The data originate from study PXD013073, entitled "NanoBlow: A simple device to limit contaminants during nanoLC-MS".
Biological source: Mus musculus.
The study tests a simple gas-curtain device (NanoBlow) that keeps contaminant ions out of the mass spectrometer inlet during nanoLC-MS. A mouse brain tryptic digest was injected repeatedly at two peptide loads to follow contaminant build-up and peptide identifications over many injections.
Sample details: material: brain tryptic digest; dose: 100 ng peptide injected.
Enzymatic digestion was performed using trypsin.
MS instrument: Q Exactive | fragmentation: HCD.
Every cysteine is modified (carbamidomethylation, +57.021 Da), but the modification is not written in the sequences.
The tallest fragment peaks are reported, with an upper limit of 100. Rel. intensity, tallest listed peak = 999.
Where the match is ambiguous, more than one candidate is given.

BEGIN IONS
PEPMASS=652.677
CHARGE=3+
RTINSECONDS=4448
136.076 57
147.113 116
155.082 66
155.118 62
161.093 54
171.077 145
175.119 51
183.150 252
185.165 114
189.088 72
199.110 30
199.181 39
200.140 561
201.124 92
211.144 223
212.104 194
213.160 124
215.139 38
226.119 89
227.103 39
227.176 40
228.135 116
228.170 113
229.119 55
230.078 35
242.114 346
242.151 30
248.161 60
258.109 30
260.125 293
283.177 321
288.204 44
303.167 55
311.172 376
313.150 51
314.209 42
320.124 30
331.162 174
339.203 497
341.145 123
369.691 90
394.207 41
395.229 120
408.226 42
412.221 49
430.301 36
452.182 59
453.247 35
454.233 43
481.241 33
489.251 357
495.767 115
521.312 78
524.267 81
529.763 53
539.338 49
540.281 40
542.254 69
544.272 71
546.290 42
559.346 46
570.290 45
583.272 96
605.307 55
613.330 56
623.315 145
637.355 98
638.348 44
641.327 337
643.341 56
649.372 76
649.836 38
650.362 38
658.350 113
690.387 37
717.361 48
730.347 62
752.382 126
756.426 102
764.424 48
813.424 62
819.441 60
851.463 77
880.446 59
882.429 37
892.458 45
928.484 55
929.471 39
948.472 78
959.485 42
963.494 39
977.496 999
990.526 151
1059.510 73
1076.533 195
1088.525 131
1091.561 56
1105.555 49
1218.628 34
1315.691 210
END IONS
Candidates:
* TSAAPGGVPLQPQDLEFTK | firm
Mods: none | Formula: C87H138N22O29 | Calculated monoisotopic mass: 1955.0000 Da | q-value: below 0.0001 | Taxon: Mus musculus | Neutral mass: 1955.009 Da | Order taken from the database: T1-S2, P5-G7
Peak identities:
147.113: y1
248.161: y2
395.229: y3
524.267: y4
637.355: y5
752.382: y6
880.446: y7
977.496: y8
489.251: y8++
1105.555: y9
1218.628: y10
1315.691: y11
658.350: y11++
813.424: y15++
189.088: b2
260.125: b3
331.162: b4
542.254: b7
641.327: b8
851.463: b10
959.485: y8-H2O
1088.525: y9-NH3
544.272: y9-H2O++
649.836: y11-NH3++
171.077: b2-H2O
242.114: b3-H2O
313.150: b4-H2O
623.315: b8-H2O
161.093: a2
303.167: a4
613.330: a8
155.082: internal PG
183.150: internal PL-CO
201.124: internal DL-CO
211.144: internal PL
212.104: internal PGG
226.119: internal QP
229.119: internal DL
242.151: internal LQ
311.172: internal PGGV
339.203: internal PLQ
341.145: internal PQD
408.226: internal PGGVP
454.233: internal PQDL
521.312: internal PGGVPL
583.272: internal PQDLE
730.347: internal PQDLEF